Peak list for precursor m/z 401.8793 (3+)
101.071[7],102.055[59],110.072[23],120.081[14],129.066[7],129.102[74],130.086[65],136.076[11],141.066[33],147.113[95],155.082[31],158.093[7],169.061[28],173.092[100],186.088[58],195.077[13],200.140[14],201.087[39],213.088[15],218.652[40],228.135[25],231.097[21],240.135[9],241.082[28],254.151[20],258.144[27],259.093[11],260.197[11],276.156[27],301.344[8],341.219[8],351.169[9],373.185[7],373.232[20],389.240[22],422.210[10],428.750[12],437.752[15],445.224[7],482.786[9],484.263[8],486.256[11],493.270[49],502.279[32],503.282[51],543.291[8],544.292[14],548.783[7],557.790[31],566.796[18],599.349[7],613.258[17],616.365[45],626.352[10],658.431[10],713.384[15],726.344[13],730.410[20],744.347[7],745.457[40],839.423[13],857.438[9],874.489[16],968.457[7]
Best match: AEEESERLLK
How sure: 99%
Error: +1.5 ppm | Intensity explained: 45% | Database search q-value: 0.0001 | Source protein: Asparagine synthetase [glutamine-hydrolyzing] (Asns, Q61024) | Organism: Mus musculus | Order not shown by the fragments: E6-L8
Fragment matches:
101.071[7] = ?,102.055[59] = imm. E,110.072[23] = ?,120.081[14] = ?,129.066[7] = ?,129.102[74] = y_1-H2O+,130.086[65] = y_1-NH3+,136.076[11] = ?,141.066[33] = ?,147.113[95] = y_1+,155.082[31] = ?,158.093[7] = ?,169.061[28] = ?,173.092[100] = a_2+,186.088[58] = ?,195.077[13] = ?,200.140[14] = ?,201.087[39] = b_2+,213.088[15] = ?,218.652[40] = ?,228.135[25] = ?,231.097[21] = ?,240.135[9] = ?,241.082[28] = ?,254.151[20] = ?,258.144[27] = ?,259.093[11] = ?,260.197[11] = y_2+,276.156[27] = ?,301.344[8] = ?,341.219[8] = ?,351.169[9] = ?,373.185[7] = int(SER),373.232[20] = y_6++,389.240[22] = ?,422.210[10] = ?,428.750[12] = y_7-H2O++,437.752[15] = y_7++,445.224[7] = ?,482.786[9] = ?,484.263[8] = ?,486.256[11] = ?,493.270[49] = y_8-H2O++,502.279[32] = y_8++,503.282[51] = ?,543.291[8] = ?,544.292[14] = ?,548.783[7] = ?,557.790[31] = y_9-H2O++,566.796[18] = y_9++,599.349[7] = ?,613.258[17] = ?,616.365[45] = ?,626.352[10] = ?,658.431[10] = y_5+,713.384[15] = ?,726.344[13] = ?,730.410[20] = ?,744.347[7] = ?,745.457[40] = y_6+,839.423[13] = ?,857.438[9] = ?,874.489[16] = ?,968.457[7] = ?

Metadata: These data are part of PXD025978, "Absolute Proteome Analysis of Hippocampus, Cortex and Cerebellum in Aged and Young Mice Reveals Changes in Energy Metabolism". The analysed material came from Mus musculus. Conditions of this sample: strain: C57BL/10J; extract: SDS lysate, MED FASP LysC and trypsin digest. The protein sample was treated with trypsin for digestion. Instrument: Q Exactive HF; fragmentation: HCD.